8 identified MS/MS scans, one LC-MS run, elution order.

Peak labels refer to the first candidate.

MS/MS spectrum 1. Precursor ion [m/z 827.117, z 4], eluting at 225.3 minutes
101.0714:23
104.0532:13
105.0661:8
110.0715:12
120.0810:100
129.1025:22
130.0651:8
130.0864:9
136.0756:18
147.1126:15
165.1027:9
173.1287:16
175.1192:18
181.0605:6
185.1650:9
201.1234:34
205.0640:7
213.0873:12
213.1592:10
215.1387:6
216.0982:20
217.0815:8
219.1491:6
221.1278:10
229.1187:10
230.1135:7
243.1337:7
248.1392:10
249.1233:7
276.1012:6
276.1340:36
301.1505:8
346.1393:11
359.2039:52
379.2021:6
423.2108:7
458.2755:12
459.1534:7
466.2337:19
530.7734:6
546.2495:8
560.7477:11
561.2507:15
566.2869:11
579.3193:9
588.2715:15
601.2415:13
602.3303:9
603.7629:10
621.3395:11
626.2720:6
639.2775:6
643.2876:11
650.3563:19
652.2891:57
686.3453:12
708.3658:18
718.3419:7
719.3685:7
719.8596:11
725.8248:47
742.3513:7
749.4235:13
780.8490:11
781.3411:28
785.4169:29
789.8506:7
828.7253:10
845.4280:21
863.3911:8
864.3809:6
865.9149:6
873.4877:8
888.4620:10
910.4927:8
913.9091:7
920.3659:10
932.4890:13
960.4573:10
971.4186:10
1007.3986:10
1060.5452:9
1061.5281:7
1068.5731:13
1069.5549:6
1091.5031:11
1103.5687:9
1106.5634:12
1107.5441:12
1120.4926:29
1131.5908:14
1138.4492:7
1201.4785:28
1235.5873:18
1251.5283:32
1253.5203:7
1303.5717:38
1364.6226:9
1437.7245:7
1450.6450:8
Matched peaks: 175.1192 y(1), 359.2039 y(3), 458.2755 y(4), 621.3395 y(5), 708.3658 y(6), 845.4280 y(7), 423.2108 y(7)^2+, 960.4573 y(8), 1091.5031 y(9), 546.2495 y(9)^2+, 603.7629 y(10)^2+, 1303.5717 y(11), 652.2891 y(11)^2+, 1450.6450 y(12), 725.8248 y(12)^2+, 789.8506 y(13)^2+, 863.3911 y(14)^2+, 913.9091 y(15)^2+, 971.4186 y(16)^2+, 201.1234 b(2), 1120.4926 b(9), 560.7477 b(9)^2+, 1251.5283 b(10), 626.2720 b(10)^2+, 1364.6226 b(11), 864.3809 b(14)^2+, 221.1278 y(4)-17^2+, 643.2876 y(11)-18^2+, 780.8490 y(13)-18^2+, 781.3411 y(13)-17^2+, 173.1287 a(2), 213.0873 int(PD), 217.0815 int(DT), 229.1187 int(ID), 248.1392 int(FQ-28), 249.1233 int(TF), 276.1340 int(FQ), 459.1534 int(PDMD), 101.0714 imm Q, 104.0532 imm M, 110.0715 imm H, 120.0810 imm F, 136.0756 imm Y, 561.2507 b(9)^2+ 13C
ID: ISFENREEDMIDTFQFPDMDHSYVPSR
Posterior probability: 0.99
Theoretical neutral mass: 3304.4441 Da; Protein's organism: Homo sapiens

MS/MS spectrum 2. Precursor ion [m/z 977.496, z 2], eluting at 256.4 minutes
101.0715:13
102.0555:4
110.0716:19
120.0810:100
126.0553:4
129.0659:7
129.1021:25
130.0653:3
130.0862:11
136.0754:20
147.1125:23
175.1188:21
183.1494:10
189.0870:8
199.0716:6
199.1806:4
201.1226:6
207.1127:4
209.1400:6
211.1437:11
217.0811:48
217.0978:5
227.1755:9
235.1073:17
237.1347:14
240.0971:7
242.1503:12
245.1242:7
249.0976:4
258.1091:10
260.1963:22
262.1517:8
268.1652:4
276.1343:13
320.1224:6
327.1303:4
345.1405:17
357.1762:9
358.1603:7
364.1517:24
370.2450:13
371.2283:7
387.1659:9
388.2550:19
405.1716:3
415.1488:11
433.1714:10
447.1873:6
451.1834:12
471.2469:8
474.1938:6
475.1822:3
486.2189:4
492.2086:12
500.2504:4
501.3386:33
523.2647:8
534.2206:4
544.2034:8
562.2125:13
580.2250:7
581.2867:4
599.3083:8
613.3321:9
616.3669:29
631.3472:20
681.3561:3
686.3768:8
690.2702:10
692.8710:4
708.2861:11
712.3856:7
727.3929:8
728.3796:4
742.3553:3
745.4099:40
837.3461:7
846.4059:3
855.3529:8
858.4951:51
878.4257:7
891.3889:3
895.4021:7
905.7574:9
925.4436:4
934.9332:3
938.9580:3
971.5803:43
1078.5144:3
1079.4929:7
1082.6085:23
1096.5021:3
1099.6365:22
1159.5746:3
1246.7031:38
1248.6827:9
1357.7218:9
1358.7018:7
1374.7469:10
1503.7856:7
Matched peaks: 147.1125 y(1), 260.1963 y(2), 388.2550 y(3), 501.3386 y(4), 616.3669 y(5), 745.4099 y(6), 858.4951 y(7), 971.5803 y(8), 1099.6365 y(9), 1246.7031 y(10), 1374.7469 y(11), 1503.7856 y(12), 217.0811 b(2), 364.1517 b(3), 451.1834 b(4), 580.2250 b(5), 708.2861 b(6), 855.3529 b(7), 1096.5021 b(9), 129.1021 y(1)-18, 130.0862 y(1)-17, 370.2450 y(3)-18, 371.2283 y(3)-17, 727.3929 y(6)-18, 728.3796 y(6)-17, 1082.6085 y(9)-17, 1357.7218 y(11)-17, 199.0716 b(2)-18, 433.1714 b(4)-18, 562.2125 b(5)-18, 690.2702 b(6)-18, 837.3461 b(7)-18, 189.0870 a(2), 199.1806 int(LL-28), 207.1127 int(FS-28), 217.0978 int(FS-18), 227.1755 int(LL), 235.1073 int(FS), 240.0971 int(EQ-18), 242.1503 int(QL), 258.1091 int(EQ), 276.1343 int(QF), 327.1303 int(SEQ-18), 345.1405 int(SEQ), 357.1762 int(DLQ), 358.1603 int(LED), 471.2469 int(LLED), 486.2189 int(EDLQ), 492.2086 int(FSEQ), 101.0715 imm Q, 102.0555 imm E, 120.0810 imm F
ID: TDFSEQFQLLEDLQLK
Posterior probability: 0.99
Theoretical neutral mass: 1952.9731 Da; Protein's organism: Homo sapiens

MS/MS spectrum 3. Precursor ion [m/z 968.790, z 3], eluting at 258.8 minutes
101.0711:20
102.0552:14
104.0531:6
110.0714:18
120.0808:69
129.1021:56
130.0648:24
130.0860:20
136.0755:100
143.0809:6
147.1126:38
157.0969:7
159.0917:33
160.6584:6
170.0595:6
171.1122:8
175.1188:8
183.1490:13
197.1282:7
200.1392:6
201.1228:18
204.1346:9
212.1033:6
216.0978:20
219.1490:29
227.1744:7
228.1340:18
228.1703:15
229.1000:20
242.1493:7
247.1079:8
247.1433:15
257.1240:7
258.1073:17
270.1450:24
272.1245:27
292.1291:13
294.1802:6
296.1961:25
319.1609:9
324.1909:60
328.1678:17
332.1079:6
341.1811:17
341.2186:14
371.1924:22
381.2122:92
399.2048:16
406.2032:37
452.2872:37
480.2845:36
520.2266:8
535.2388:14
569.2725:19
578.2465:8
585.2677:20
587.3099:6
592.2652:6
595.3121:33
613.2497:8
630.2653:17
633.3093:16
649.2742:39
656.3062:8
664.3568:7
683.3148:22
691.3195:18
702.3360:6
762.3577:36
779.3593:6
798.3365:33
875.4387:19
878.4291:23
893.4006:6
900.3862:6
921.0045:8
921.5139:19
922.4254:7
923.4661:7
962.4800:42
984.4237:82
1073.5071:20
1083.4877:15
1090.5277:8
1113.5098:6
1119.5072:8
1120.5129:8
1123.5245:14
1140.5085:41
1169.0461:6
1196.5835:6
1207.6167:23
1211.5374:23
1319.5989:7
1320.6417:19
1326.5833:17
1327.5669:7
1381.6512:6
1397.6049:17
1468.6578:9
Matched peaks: 147.1126 y(1), 569.2725 y(4), 683.3148 y(5), 798.3365 y(6), 984.4237 y(7), 1083.4877 y(8), 1140.5085 y(9), 1211.5374 y(10), 1326.5833 y(11), 1397.6049 y(12), 1468.6578 y(13), 324.1909 b(3), 381.2122 b(4), 480.2845 b(5), 595.3121 b(6), 923.4661 b(9), 129.1021 y(1)-18, 130.0860 y(1)-17, 228.1703 y(2)-18, 962.4800 b(10)-18, 197.1282 a(2), 296.1961 a(3), 452.2872 a(5), 143.0809 int(AA), 157.0969 int(VG), 171.1122 int(VA), 200.1392 int(LN-28), 216.0978 int(NT), 228.1340 int(LN), 229.1000 int(PM), 242.1493 int(VAA), 258.1073 int(AAD), 272.1245 int(GVD), 328.1678 int(PMV), 371.1924 int(VGVD), 399.2048 int(PMVA), 585.2677 int(PMVAAD), 101.0711 imm Q, 102.0552 imm E, 104.0531 imm M, 136.0755 imm Y, 159.0917 imm W
ID: [Gln->pyro-Glu]-QLVGVDLNTGEPMVAADAGVWDNYC[Carbamidomethyl]VK
Posterior probability: 0.99
Theoretical neutral mass: 2903.3470 Da; Protein's organism: Homo sapiens

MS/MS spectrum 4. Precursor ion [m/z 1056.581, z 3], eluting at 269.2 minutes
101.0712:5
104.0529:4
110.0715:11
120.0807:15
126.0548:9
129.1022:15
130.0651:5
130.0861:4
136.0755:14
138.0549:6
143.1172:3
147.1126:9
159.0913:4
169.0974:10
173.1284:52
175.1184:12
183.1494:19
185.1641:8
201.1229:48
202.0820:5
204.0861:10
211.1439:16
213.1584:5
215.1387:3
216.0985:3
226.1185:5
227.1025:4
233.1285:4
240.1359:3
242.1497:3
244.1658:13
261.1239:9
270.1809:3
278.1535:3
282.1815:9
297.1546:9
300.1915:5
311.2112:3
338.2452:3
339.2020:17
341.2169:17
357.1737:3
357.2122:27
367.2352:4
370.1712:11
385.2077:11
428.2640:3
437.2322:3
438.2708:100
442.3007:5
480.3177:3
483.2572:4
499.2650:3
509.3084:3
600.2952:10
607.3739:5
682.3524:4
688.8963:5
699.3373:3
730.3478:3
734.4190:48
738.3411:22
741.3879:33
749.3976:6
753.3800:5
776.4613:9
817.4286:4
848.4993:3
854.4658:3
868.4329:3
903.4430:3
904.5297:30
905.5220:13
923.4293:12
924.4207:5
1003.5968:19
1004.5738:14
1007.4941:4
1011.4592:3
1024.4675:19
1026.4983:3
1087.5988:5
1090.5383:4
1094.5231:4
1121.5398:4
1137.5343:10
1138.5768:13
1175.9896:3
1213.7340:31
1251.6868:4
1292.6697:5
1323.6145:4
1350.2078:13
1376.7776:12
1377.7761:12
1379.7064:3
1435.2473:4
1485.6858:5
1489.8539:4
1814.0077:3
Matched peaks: 147.1126 y(1), 244.1658 y(2), 341.2169 y(3), 438.2708 y(4), 509.3084 y(5), 734.4190 y(7), 904.5297 y(9), 1003.5968 y(10), 1213.7340 y(12), 607.3739 y(12)^2+, 1376.7776 y(13), 688.8963 y(13)^2+, 1489.8539 y(14), 201.1229 b(2), 300.1915 b(3), 357.2122 b(4), 129.1022 y(1)-18, 130.0861 y(1)-17, 282.1815 b(3)-18, 339.2020 b(4)-18, 173.1284 a(2), 169.0974 int(AP), 183.1494 int(PI-28), 185.1641 int(IV-28), 211.1439 int(PI), 213.1584 int(IV), 226.1185 int(PQ), 233.1285 int(YP-28), 242.1497 int(IQ), 261.1239 int(YP), 270.1809 int(IVG), 297.1546 int(PQA), 367.2352 int(PIVG), 385.2077 int(VGID), 437.2322 int(IHW), 480.3177 int(PIVGL), 600.2952 int(HWIY), 101.0712 imm Q, 110.0715 imm H, 136.0755 imm Y, 159.0913 imm W, 1377.7761 y(13) 13C
ID: SIVGIDSEEIQAIHWIYPIVGLPQAPPPK
Posterior probability: 0.99
Theoretical neutral mass: 3166.7067 Da; Protein's organism: Homo sapiens

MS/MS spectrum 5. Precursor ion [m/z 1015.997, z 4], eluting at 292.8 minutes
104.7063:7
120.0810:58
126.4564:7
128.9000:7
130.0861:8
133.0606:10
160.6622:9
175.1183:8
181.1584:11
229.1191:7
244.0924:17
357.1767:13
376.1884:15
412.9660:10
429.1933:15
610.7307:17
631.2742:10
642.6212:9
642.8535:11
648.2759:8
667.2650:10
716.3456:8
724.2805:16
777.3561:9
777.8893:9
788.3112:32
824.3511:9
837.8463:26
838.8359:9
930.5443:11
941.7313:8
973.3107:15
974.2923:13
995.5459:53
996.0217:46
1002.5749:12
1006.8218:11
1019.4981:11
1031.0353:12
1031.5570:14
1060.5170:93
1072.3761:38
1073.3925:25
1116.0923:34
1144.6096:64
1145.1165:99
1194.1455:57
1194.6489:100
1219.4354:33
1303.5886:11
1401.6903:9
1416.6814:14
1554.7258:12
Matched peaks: 175.1183 y(1), 1060.5170 y(10), 1303.5886 y(12), 1416.6814 y(13), 1031.0353 y(19)^2+, 1116.0923 y(21)^2+, 1144.6096 y(22)^2+, 1194.1455 y(23)^2+, 973.3107 b(8), 1072.3761 b(9), 1219.4354 b(10), 724.2805 b(12)^2+, 788.3112 b(13)^2+, 837.8463 b(14)^2+, 229.1191 int(LD), 244.0924 int(DQ), 357.1767 int(LDQ), 376.1884 int(FLD), 120.0810 imm F, 1145.1165 y(22)^2+ 13C, 1194.6489 y(23)^2+ 13C
ID: VC[Carbamidomethyl]HGDC[Carbamidomethyl]EDVFLDQVVGGLAPLLLHLQDPQATVASAC[Carbamidomethyl]R
Posterior probability: 0.90
Theoretical neutral mass: 4059.9605 Da; Protein's organism: Homo sapiens

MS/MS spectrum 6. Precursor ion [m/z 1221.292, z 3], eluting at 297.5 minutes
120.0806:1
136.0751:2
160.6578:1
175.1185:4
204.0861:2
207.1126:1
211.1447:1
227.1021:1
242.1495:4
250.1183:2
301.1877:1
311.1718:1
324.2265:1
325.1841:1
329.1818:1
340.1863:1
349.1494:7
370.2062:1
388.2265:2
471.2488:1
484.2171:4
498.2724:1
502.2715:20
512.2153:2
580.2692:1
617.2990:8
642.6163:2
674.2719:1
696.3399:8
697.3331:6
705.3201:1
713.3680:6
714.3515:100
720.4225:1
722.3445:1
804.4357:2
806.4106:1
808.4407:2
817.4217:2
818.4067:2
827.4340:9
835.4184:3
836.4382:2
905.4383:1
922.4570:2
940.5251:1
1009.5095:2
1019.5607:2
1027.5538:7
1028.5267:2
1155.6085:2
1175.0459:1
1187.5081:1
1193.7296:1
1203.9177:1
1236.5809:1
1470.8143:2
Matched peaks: 175.1185 y(1), 388.2265 y(3), 502.2715 y(4), 617.2990 y(5), 714.3515 y(6), 827.4340 y(7), 940.5251 y(8), 1027.5538 y(9), 1155.6085 y(10), 349.1494 b(3), 512.2153 b(4), 722.3445 b(6), 835.4184 b(7), 922.4570 b(8), 1009.5095 b(9), 697.3331 y(6)-17, 804.4357 y(14)-18^2+, 705.3201 b(6)-17, 817.4217 b(7)-18, 818.4067 b(7)-17, 905.4383 b(8)-17, 207.1126 a(2), 484.2171 a(4), 211.1447 int(PL), 242.1495 int(IQ), 311.1718 int(LQS-18), 324.2265 int(PLL), 329.1818 int(LQS), 370.2062 int(QQL), 674.2719 int(PGDQFE), 120.0806 imm F, 136.0751 imm Y
ID: SFNYPLLSSPGDQFEIQLTQQLQSLIPN[Deamidated]NNVR
Posterior probability: 0.85
Other possibilities: anything else - 0.15
Theoretical neutral mass: 3660.8424 Da

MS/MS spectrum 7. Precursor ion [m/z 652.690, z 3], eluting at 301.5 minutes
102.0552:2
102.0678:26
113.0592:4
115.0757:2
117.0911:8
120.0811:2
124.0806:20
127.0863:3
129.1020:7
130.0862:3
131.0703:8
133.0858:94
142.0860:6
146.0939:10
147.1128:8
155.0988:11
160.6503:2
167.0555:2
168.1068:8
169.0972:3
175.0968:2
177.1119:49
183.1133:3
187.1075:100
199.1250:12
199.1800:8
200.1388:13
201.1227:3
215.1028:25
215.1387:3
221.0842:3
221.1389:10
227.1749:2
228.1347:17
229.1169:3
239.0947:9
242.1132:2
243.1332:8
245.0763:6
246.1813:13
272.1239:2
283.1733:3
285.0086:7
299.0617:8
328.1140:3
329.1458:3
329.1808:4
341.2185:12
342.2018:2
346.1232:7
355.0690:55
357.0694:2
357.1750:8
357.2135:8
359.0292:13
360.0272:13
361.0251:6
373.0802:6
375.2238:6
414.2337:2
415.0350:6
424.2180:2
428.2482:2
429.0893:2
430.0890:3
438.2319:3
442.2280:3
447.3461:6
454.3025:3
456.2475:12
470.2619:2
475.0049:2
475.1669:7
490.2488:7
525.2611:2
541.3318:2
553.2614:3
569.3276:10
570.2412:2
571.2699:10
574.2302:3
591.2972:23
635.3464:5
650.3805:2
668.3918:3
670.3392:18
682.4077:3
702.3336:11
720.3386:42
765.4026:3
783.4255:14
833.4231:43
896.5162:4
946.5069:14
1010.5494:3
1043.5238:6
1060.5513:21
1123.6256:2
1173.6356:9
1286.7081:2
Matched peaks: 147.1128 y(1), 246.1813 y(2), 375.2238 y(3), 490.2488 y(4), 591.2972 y(5), 720.3386 y(6), 833.4231 y(7), 946.5069 y(8), 1060.5513 y(9), 1173.6356 y(10), 1286.7081 y(11), 215.1028 b(2), 272.1239 b(3), 329.1458 b(4), 442.2280 b(5), 571.2699 b(6), 670.3392 b(7), 783.4255 b(8), 896.5162 b(9), 1010.5494 b(10), 1123.6256 b(11), 129.1020 y(1)-18, 130.0862 y(1)-17, 357.2135 y(3)-18, 702.3336 y(6)-18, 1043.5238 y(9)-17, 635.3464 y(11)-17^2+, 424.2180 b(5)-18, 553.2614 b(6)-18, 187.1075 a(2), 414.2337 a(5), 199.1800 int(LI-28), 200.1388 int(IN-28), 201.1227 int(EV-28), 215.1387 int(LE-28), 227.1749 int(LI), 228.1347 int(IN), 229.1169 int(EV), 243.1332 int(LE), 245.0763 int(DE), 328.1140 int(ETD-18), 341.2185 int(LIN), 342.2018 int(LEV), 346.1232 int(ETD), 357.1750 int(GGLE), 454.3025 int(LINL), 470.2619 int(NLLE), 475.1669 int(ETDE), 102.0552 imm E
ID: DVGGLEVLINLLETDEVK
Posterior probability: 0.99
Theoretical neutral mass: 1955.0463 Da; Protein's organism: Homo sapiens

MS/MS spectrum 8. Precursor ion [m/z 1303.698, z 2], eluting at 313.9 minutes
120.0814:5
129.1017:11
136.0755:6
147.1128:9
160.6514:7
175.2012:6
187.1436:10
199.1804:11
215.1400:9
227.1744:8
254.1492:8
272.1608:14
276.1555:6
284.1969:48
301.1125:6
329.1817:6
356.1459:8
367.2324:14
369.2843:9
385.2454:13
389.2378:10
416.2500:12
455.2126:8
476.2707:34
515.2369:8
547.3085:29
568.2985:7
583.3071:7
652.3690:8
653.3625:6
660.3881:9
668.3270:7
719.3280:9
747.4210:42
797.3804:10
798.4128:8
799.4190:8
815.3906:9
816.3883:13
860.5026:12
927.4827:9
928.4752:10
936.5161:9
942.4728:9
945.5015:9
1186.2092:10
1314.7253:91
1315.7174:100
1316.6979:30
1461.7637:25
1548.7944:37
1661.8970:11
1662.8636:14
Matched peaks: 147.1128 y(1), 276.1555 y(2), 389.2378 y(3), 476.2707 y(4), 547.3085 y(5), 660.3881 y(6), 747.4210 y(7), 860.5026 y(8), 1314.7253 y(12), 1461.7637 y(13), 1548.7944 y(14), 1661.8970 y(15), 227.1744 b(2), 284.1969 b(3), 945.5015 b(9), 129.1017 y(1)-18, 652.3690 b(7)-17, 927.4827 b(9)-18, 928.4752 b(9)-17, 199.1804 a(2), 187.1436 int(LT-28), 215.1400 int(LT), 254.1492 int(GLT-18), 272.1608 int(GLT), 301.1125 int(GNE), 329.1817 int(GLTG), 356.1459 int(PEE), 385.2454 int(LGLT), 455.2126 int(PEEV), 568.2985 int(PEEVL), 120.0814 imm F, 1315.7174 y(12) 13C
ID: ILGLTGNEFLSFPEEVLSLASLEK
Posterior probability: 0.98
Theoretical neutral mass: 2605.3891 Da; Protein's organism: Homo sapiens

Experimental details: Sample species: Homo sapiens. Proteins were digested with trypsin. The fragments were produced by HCD.